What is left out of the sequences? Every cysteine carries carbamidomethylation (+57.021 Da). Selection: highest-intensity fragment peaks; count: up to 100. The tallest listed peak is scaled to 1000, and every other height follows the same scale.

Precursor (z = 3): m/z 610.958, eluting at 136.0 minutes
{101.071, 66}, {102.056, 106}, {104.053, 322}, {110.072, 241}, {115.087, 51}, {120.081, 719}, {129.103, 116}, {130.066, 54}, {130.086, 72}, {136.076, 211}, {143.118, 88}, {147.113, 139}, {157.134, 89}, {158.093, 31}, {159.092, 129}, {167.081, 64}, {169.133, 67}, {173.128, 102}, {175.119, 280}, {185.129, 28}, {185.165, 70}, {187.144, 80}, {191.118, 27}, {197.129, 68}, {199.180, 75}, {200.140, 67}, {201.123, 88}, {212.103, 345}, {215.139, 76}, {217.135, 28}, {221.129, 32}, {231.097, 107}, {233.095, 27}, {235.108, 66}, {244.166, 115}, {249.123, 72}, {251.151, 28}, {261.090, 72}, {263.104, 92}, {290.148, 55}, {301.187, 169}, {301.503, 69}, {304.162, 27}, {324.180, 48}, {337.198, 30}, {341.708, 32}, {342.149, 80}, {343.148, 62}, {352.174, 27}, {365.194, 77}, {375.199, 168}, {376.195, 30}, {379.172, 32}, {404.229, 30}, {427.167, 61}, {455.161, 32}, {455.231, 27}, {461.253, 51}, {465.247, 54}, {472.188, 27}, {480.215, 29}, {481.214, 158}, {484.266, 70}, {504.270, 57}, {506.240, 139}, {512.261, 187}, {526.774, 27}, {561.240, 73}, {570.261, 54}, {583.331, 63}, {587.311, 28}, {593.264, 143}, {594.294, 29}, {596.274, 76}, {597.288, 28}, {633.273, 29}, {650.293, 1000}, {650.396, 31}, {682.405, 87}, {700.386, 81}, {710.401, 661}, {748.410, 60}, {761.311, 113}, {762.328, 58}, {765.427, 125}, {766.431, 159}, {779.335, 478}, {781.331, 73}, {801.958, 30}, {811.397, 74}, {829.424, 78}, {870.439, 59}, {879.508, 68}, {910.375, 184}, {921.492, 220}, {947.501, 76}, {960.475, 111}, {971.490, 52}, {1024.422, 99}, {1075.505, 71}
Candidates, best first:
1. GGLHFVVPNMEGSMAER (0.99)
Modifications: none; Chemical formula: C78H123N23O24S2; Theoretical neutral mass: 1829.8553 Da; Share of listed intensity explained: 55%; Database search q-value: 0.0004; From protein: Transcription initiation factor TFIID subunit 2 (TAF2, Q5ZIT8); Location: 147-163; Protein's organism: Gallus gallus
Fragment annotation:
102.056	imm(E)
104.053	imm(M)
110.072	imm(H)
120.081	imm(F)
158.093	y1-NH3
169.133	int. VP-CO
175.119	y1
197.129	int. VP
200.140	a3
212.103	int. PN
233.095	int. ME-CO
251.151	int. LH
261.090	int. ME
304.162	y2
337.198	a4
365.194	b4
375.199	y3
404.229	b8++
461.253	b9++
472.188	int. PNME
484.266	a5
506.240	y4
512.261	b5
526.774	b10++
561.240	y10++
633.273	y6-NH3
650.293	y6
682.405	a7
710.401	b7
779.335	y7
910.375	y8
921.492	b9
1024.422	y9

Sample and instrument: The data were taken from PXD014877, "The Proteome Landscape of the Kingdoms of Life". Recorded for this sample: organism: Gallus gallus; fraction: high-pH fraction 7. Proteins were digested with trypsin. Mass spectrometer Q Exactive, fragmentation HCD.